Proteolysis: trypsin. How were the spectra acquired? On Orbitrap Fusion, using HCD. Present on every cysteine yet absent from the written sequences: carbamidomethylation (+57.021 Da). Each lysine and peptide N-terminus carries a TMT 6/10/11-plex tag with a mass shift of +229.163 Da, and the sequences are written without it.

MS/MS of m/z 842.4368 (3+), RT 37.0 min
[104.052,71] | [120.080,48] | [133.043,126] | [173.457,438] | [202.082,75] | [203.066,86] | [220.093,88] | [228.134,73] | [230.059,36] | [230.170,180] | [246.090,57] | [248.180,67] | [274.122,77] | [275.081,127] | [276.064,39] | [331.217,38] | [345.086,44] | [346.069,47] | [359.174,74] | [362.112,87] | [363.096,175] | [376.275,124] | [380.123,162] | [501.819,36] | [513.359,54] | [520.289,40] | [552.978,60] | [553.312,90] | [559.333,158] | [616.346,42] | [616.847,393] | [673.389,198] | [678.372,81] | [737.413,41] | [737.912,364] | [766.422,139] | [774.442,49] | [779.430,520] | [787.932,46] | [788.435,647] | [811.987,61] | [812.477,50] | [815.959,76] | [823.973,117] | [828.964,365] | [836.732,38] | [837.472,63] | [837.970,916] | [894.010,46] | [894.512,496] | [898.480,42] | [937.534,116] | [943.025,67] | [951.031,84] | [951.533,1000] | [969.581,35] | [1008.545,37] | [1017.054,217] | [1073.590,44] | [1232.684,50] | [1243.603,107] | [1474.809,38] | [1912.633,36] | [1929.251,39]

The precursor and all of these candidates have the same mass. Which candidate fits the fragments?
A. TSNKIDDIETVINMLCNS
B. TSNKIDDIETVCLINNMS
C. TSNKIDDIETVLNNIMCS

The answer is A. Ion types: b and y; matched: 16 for A, 10 for B and 13 for C.

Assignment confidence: 0.99
Matched peaks: y2 = 220.09 | y3 = 380.12 | b1 = 331.22 | b5^2 = 501.82 | b6^2 = 559.33 | b7 = 1232.68 | b7^2 = 616.85 | b8^2 = 673.39 | b9 = 1474.81 | b9^2 = 737.91 | b10^2 = 788.44 | b11^2 = 837.97 | b12^2 = 894.51 | b13^2 = 951.53 | b14^2 = 1017.05 | b15^2 = 1073.59 | y2-H2O = 202.08 | y2-NH3 = 203.07 | y3-H2O = 362.11 | y3-NH3 = 363.10 | b10-H2O^2 = 779.43 | b11-H2O^2 = 828.96 | b13-NH3^2 = 943.03 | b14-NH3^2 = 1008.55 | internal IN = 228.13 | internal NM = 246.09 | internal LC = 274.12 | internal CN = 275.08 | internal INM = 359.17 | immonium M = 104.05 | immonium C(cam) = 133.04 | whole tag = 230.17